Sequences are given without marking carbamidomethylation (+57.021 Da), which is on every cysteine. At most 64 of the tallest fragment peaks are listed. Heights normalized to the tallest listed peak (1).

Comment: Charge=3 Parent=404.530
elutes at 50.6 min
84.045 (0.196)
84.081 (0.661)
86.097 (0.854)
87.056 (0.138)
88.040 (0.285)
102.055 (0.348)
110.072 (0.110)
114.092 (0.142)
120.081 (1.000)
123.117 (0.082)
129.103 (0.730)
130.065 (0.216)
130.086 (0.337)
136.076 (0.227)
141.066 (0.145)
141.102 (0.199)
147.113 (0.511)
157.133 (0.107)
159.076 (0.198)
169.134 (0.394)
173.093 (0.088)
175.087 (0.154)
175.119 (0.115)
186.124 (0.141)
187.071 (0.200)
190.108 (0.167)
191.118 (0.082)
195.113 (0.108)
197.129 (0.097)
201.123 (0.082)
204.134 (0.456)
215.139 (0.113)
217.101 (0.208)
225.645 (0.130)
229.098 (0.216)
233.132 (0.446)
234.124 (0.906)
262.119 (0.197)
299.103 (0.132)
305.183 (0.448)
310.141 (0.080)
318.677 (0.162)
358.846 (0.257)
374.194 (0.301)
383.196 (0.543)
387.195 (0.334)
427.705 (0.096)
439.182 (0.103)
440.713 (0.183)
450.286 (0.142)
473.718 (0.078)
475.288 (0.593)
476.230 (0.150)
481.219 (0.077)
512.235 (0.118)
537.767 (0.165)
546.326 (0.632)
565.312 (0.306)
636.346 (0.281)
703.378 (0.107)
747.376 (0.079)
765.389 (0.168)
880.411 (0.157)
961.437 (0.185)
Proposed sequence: M[Oxidation]LADEADRFK [almost certain]
PTMs: oxidation on M1
Elemental formula: C51H82N14O18S
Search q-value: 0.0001
Source protein: Protein containing ALS2cr12 (ALS2CR12) signature (B0507.8, Q22882)
Stretches of unproven order: M1-L2, R8-F9
Fragment annotation:
84.045 (0.196) = imm E-H2O
84.081 (0.661) = imm K-NH3
86.097 (0.854) = imm L/I
87.056 (0.138) = ?
88.040 (0.285) = imm D
102.055 (0.348) = imm E
110.072 (0.110) = ?
114.092 (0.142) = ?
120.081 (1.000) = imm F
123.117 (0.082) = ?
129.103 (0.730) = y1-H2O
130.065 (0.216) = ?
130.086 (0.337) = y1-NH3
136.076 (0.227) = ?
141.066 (0.145) = ?
141.102 (0.199) = ?
147.113 (0.511) = y1
157.133 (0.107) = ?
159.076 (0.198) = ?
169.134 (0.394) = ?
173.093 (0.088) = ?
175.087 (0.154) = ?
175.119 (0.115) = ?
186.124 (0.141) = ?
187.071 (0.200) = ?
190.108 (0.167) = ?
191.118 (0.082) = ?
195.113 (0.108) = ?
197.129 (0.097) = b2-CH4SO
201.123 (0.082) = ?
204.134 (0.456) = ?
215.139 (0.113) = ?
217.101 (0.208) = ?
225.645 (0.130) = y3++
229.098 (0.216) = ?
233.132 (0.446) = a2
234.124 (0.906) = ?
262.119 (0.197) = ?
299.103 (0.132) = ?
305.183 (0.448) = ?
310.141 (0.080) = ?
318.677 (0.162) = y5++
358.846 (0.257) = ?
374.194 (0.301) = y6-H2O++
383.196 (0.543) = y6++
387.195 (0.334) = ?
427.705 (0.096) = ?
439.182 (0.103) = ?
440.713 (0.183) = y7++
450.286 (0.142) = y3
473.718 (0.078) = ?
475.288 (0.593) = ?
476.230 (0.150) = y8++
481.219 (0.077) = ?
512.235 (0.118) = b5-CH4SO
537.767 (0.165) = ?
546.326 (0.632) = ?
565.312 (0.306) = y4
636.346 (0.281) = y5
703.378 (0.107) = ?
747.376 (0.079) = y6-H2O
765.389 (0.168) = y6
880.411 (0.157) = y7
961.437 (0.185) = ?

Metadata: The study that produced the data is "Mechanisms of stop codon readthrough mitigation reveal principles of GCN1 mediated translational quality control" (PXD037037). The study's record names Caenorhabditis elegans and Homo sapiens. Peptides were generated by digestion with trypsin. Note that the data were acquired on Q Exactive HF with HCD fragmentation.